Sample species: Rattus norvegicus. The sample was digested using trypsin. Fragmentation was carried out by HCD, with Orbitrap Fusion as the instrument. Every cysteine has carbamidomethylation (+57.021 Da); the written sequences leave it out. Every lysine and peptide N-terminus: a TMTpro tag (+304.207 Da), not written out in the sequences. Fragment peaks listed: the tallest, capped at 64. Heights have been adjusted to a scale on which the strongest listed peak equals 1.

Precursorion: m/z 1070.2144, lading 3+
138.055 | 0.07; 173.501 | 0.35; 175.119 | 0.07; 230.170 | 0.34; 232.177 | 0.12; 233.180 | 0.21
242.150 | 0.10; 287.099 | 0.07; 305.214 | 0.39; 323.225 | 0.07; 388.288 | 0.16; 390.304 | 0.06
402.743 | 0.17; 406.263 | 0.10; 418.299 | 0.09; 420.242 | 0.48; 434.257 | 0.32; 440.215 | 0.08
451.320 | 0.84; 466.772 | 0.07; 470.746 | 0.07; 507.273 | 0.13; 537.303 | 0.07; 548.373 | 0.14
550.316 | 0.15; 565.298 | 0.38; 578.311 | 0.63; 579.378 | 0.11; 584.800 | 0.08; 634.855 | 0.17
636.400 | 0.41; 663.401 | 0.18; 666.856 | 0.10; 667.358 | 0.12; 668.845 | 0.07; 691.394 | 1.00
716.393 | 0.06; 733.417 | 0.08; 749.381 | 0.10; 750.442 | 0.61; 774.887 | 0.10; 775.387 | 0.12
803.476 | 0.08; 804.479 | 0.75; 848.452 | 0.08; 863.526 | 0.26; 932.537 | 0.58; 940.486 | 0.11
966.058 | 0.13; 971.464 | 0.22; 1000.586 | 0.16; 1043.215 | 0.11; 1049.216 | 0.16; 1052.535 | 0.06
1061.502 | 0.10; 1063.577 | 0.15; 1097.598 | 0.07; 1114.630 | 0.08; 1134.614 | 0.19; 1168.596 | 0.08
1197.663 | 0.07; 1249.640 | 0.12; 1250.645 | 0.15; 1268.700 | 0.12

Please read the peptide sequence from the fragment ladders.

From precursor m/z 1070.2144 and charge 3+, the neutral mass comes to 3207.621 Da.

y-ion series, C-terminus onward, starting at 19.018 (water plus a proton):
y1 451.320: +432.302 = K(+304.21)
y2 579.378: +128.058 = Q
y3 636.400: +57.022 = G
y4 750.442: +114.042 = N
y5 863.526: +113.084 = L/I
y6 1000.586: +137.060 = H
y7 1114.630: +114.044 = N
Remainder from the last y ion to MH+: 2094.00 = an unassigned stretch

b series, N-terminal residue first, counted from a proton (1.007):
b1 420.242: +419.235 = D with the terminal +304.21
b2 507.273: +87.031 = S
b3 578.311: +71.038 = A
b4 691.394: +113.083 = L/I
b5 804.479: +113.085 = L/I
b6 932.537: +128.058 = Q
b7 1063.577: +131.040 = M
b8 1134.614: +71.037 = A
b9 1249.640: +115.026 = D

Between the cleavages of b 1249.640 and y 1114.630, by the precursor mass: 845.37 = an unassigned stretch

Combined: DSALLQMAD[845.37]NHLNGQK. These steps give only the mass of each gap. L = Leu or Ile.

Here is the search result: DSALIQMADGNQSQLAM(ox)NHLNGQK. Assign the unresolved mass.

845.37 = GNQSQLAM(ox) (calculated 845.370)
The whole peptide comes to 3207.626 Da, against 3207.621 measured.

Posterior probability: 0.99
Fragment matches:
242.150	internal IQ
287.099	internal DGN
305.214	cleaved tag
420.242	b1
451.320	y1
507.273	b2
550.316	a3
578.311	b3
579.378	y2
634.855	y9-CH4SO 2+
636.400	y3
663.401	a4
666.856	y9 2+
667.358	y9 2+ isotope
691.394	b4
733.417	y4-NH3
750.442	y4
804.479	b5
863.526	y5
932.537	b6
1000.586	y6
1063.577	b7
1097.598	y7-NH3
1114.630	y7
1134.614	b8
1197.663	y8-CH4SO
1249.640	b9
1250.645	b9 isotope
1268.700	y9-CH4SO